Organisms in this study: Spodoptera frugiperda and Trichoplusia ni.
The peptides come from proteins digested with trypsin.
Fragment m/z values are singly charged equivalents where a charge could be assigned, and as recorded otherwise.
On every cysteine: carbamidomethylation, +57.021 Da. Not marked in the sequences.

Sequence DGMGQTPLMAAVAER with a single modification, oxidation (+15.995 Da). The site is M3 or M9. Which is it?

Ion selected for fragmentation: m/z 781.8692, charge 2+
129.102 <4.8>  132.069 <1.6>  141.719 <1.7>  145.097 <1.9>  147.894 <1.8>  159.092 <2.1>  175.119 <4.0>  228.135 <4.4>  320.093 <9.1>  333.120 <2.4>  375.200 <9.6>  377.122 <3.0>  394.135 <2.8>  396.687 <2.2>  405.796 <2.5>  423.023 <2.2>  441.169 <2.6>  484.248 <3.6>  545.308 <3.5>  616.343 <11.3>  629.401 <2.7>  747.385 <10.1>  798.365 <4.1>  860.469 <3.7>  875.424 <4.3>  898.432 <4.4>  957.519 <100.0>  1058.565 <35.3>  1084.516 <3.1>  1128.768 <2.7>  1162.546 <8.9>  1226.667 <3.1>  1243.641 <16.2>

The modification is on M3: DGM[Oxidation]GQTPLMAAVAER. With the modification on M3 there is a fit to y9 at 957.519, y10 at 1058.565 and y12 at 1243.641; with it on M9 there is not.

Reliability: high, 99%
Labelled peaks:
y1	175.119
b3	320.093
y3	375.200
y5	545.308
y6	616.343
y7	747.385
y8	860.469
y9	957.519
y10	1058.565
y12	1243.641